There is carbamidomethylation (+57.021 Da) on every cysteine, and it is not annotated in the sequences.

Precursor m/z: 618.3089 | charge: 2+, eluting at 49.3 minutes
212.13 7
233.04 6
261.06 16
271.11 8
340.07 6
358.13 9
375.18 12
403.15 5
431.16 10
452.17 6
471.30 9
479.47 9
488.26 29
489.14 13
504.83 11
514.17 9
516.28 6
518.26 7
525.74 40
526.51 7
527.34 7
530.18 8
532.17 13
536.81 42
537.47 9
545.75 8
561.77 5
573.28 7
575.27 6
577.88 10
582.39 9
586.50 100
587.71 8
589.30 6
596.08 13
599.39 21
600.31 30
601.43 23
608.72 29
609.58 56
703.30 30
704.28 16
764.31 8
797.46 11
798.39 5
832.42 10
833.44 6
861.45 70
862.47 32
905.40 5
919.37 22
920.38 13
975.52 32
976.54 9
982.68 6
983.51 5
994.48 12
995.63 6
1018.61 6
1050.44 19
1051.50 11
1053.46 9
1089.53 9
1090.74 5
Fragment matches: 530.18 = y5, 764.31 = y7, 861.45 = y8, 431.16 = y8 2+, 975.52 = y9, 488.26 = y9 2+, 536.81 = y10 2+, 261.06 = b2, 375.18 = b3, 905.40 = b8, 1018.61 = b9, 1089.53 = b10, 358.13 = b3-NH3, 233.04 = a2, 609.58 = precursor-H2O 2+, 862.47 = y8 isotope, 976.54 = y9 isotope
Match: YPNPSM(+15.99)AQLAK
Probability: 99%
Other possibilities: none
Mods: oxidation on M6; Elemental formula: C54H86N14O17S; Calculated monoisotopic mass: 1234.6016 Da; Precursor mass error: +1.3 ppm; Bonds covered: 8 of 10; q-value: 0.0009; Protein: Aminopeptidase (HNR31_000594, A0A7V9Z4D5); Position in protein: 138-148; Species: Thermaerobacillus caldiproteolyticus; Neutral mass: 1234.603 Da; Stretches of unproven order: S5-M6, A7-Q8

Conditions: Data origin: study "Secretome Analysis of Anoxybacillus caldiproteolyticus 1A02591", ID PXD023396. The material is from Thermaerobacillus caldiproteolyticus. Sample details: strain: 1A02591; material: culture supernatant (secretome); medium: casein medium (0.3% casein, 0.2% yeast extract, artificial seawater, pH 7.5); time: 12 h growth at 55°C; extract: TCA/acetone precipitated proteins, trypsin digest; genome: JAEILW000000000. Peptides were produced with trypsin as the protease. Instrument: LTQ Orbitrap Elite; fragmentation: CID. Low-resolution MS/MS; allow 0.5 m/z on fragment masses.